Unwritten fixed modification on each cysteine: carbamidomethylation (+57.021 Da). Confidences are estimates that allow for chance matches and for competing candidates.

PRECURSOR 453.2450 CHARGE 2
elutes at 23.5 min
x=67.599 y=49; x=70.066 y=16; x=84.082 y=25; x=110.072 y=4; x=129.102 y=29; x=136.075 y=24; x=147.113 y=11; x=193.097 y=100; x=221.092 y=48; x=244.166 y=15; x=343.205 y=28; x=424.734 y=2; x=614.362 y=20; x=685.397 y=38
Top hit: GYAQKNPK [almost certain, 99%]
Modified residues: none | Formula: C40H64N12O12 | Share of listed intensity explained: 87% | Backbone bonds with an ion: 5 of 7 | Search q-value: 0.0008 | Protein: Protein translocase subunit SecA (secA, Q88N69) | Protein positions: 793-800 | Residues whose order the peaks leave open: Q4-N6
Assignments:
  70.066 imm P
  84.082 imm K-NH3
  129.102 y1-H2O
  136.075 imm Y
  147.113 y1
  193.097 a2
  221.092 b2
  244.166 y2
  343.205 y6²⁺
  424.734 y7²⁺
  614.362 y5
  685.397 y6

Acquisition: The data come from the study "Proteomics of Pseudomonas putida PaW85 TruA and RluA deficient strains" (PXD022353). Organism(s): Pseudomonas putida KT2440. Recorded for this sample: strain: PaW85 (KT2440 isogenic); material: whole cells; genotype: rluA deletion; medium: M9 glucose + casamino acids; time: mid-log phase. Digestion was done with trypsin. The measurements were made on LTQ Orbitrap XL.